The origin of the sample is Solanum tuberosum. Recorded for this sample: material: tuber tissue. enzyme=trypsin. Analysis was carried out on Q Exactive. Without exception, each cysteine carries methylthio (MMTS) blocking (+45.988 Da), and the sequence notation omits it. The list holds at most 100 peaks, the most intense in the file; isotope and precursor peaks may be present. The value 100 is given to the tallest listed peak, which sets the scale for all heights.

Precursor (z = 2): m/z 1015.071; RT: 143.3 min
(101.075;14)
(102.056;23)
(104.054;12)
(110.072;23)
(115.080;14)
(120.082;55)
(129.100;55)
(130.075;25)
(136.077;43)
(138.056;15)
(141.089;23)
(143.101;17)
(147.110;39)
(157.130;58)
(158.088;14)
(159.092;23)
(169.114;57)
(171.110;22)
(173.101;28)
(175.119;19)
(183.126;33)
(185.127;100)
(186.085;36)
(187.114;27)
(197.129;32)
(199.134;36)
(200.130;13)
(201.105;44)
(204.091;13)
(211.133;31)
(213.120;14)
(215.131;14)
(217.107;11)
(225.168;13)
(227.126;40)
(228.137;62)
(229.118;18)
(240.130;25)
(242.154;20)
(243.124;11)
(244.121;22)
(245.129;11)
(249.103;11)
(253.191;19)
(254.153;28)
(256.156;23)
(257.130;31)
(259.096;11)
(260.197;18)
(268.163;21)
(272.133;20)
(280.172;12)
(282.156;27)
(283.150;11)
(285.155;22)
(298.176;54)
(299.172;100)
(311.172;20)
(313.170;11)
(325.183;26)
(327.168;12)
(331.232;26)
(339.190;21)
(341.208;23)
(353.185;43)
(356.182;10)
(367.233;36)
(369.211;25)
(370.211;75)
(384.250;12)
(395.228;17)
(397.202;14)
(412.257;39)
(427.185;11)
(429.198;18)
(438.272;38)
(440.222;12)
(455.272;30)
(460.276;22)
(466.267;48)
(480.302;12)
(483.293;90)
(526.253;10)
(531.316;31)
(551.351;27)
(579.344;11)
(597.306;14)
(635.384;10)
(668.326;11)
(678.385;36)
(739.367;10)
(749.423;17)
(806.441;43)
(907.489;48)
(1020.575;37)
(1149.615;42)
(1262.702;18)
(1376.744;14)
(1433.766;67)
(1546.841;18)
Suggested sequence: ALLNAIGNLELTGAFAEALK
Estimated confidence: almost certain
PTMs: none
Chemical formula: C92H153N23O28
Monoisotopic mass: 2028.1255 Da
Share of listed intensity explained: 34%
Measured neutral mass: 2028.127 Da
Identified fragments:
mz,ion
185.13,b2
299.17,internal LNA
483.29,b5
1433.77,y14
120.08,imm F
907.49,y9
466.27,b5-NH3
806.44,y8
1149.62,y11
412.26,b4
1020.58,y10
678.39,y6
531.32,y5
331.23,y3
102.06,imm E
460.28,y4
285.16,internal IGN
1262.70,y12
260.20,y2
1546.84,y15
395.23,b4-NH3
749.42,y7
1376.74,y13
579.34,b6-NH3
635.38,b7-H2O